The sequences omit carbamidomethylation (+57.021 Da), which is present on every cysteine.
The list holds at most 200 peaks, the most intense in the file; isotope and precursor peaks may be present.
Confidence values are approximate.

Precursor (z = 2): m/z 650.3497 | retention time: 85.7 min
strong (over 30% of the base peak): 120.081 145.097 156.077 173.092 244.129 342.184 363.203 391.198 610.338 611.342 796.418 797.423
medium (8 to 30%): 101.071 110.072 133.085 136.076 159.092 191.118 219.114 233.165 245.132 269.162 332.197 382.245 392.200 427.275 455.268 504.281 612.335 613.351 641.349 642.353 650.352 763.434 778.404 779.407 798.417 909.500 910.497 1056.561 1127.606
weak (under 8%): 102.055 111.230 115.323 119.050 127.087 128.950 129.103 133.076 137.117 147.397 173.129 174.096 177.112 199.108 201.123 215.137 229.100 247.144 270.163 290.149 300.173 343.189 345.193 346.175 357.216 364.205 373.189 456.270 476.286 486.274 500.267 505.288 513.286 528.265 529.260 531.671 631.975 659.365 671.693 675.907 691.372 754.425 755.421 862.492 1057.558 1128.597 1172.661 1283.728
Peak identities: 156.077: y1; 269.162: y2; 382.245: y3; 513.286: y4; 610.338: y5; 796.418: y6; 909.500: y7; 1056.561: y8; 1127.606: y9; 173.092: b2; 244.129: b3; 391.198: b4; 504.281: b5; 373.189: b4-H2O; 486.274: b5-H2O; 145.097: a2; 363.203: a4; 476.286: a5; 641.349: prec-H2O 2+; 650.352: prec 2+; 191.118: int. AF-CO; 219.114: int. AF; 229.100: int. PM; 245.132: int. ML; 290.149: int. AAF; 300.173: int. IW; 332.197: int. AFI; 342.184: int. PML; 455.268: int. PMLI; 528.265: int. IWPM; 110.072: H immonium; 120.081: F immonium; 159.092: W immonium; 174.096: b2 isotope; 270.163: y2 isotope; 343.189: int. PML isotope; 364.205: a4 isotope; 392.200: b4 isotope; 456.270: int. PMLI isotope; 505.288: b5 isotope; 611.342: y5 isotope; 797.423: y6 isotope; 910.497: y7 isotope; 1057.558: y8 isotope
Peptide: TAAFIWPMLIH 0.99
Molecular formula: C64H94N14O13S; Calculated monoisotopic mass: 1298.6846 Da; Error: +0.2 ppm; Cleavages seen: 9 of 10; Order not shown by the fragments: T1-A2

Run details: Species of origin: Homo sapiens. Sample conditions: strain: Jurkat; extract: K-GG peptide immunoprecipitation; method: SILAC triple labelling (light/medium/heavy), basic reversed-phase fractionation; fraction: basic reversed-phase fraction 3. Fragmentation technique: HCD.